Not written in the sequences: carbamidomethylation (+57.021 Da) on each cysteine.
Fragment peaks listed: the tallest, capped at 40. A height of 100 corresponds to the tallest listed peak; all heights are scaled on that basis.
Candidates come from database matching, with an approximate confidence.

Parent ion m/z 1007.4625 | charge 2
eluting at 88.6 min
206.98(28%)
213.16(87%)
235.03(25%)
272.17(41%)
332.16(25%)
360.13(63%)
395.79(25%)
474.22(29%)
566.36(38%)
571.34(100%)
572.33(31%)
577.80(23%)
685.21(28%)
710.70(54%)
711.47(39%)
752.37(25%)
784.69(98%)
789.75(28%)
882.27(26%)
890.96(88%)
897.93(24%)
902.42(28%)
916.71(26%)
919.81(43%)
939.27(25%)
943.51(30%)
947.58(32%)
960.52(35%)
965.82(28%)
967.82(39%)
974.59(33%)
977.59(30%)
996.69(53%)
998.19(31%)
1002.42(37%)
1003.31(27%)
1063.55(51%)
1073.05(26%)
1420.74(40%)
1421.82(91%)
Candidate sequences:
* YAPDFPNFDYVNPMAPR, probability 99%
Chemical formula: C94H128N22O26S | Monoisotopic mass: 2012.9091 Da | Intensity explained: 31% | Cleavages seen: 8 of 16 | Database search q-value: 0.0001 | Measured neutral mass: 2012.910 Da
Peak identities:
206.98(28%) = a2
213.16(87%) = unknown
235.03(25%) = b2
272.17(41%) = y2
332.16(25%) = b3
360.13(63%) = unknown
395.79(25%) = unknown
474.22(29%) = y4
566.36(38%) = unknown
571.34(100%) = y5
572.33(31%) = y5 iso1
577.80(23%) = unknown
685.21(28%) = y6
710.70(54%) = unknown
711.47(39%) = unknown
752.37(25%) = unknown
784.69(98%) = y13^2 or y7
789.75(28%) = unknown
882.27(26%) = unknown
890.96(88%) = unknown
897.93(24%) = unknown
902.42(28%) = unknown
916.71(26%) = unknown
919.81(43%) = unknown
939.27(25%) = unknown
943.51(30%) = unknown
947.58(32%) = y8
960.52(35%) = unknown
965.82(28%) = unknown
967.82(39%) = unknown
974.59(33%) = unknown
977.59(30%) = unknown
996.69(53%) = unknown
998.19(31%) = precursor-18^2
1002.42(37%) = unknown
1003.31(27%) = unknown
1063.55(51%) = unknown
1073.05(26%) = unknown
1420.74(40%) = y12
1421.82(91%) = unknown

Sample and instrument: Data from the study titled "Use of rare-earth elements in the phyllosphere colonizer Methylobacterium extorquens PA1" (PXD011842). Sample species: Methylorubrum extorquens PA1. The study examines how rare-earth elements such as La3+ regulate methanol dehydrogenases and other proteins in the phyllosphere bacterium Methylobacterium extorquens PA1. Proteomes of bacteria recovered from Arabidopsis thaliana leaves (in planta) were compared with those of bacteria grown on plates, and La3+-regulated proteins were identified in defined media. Proteins were digested with trypsin. Setup: Orbitrap Fusion, HCD. Low-resolution MS/MS; allow 0.5 m/z on fragment masses.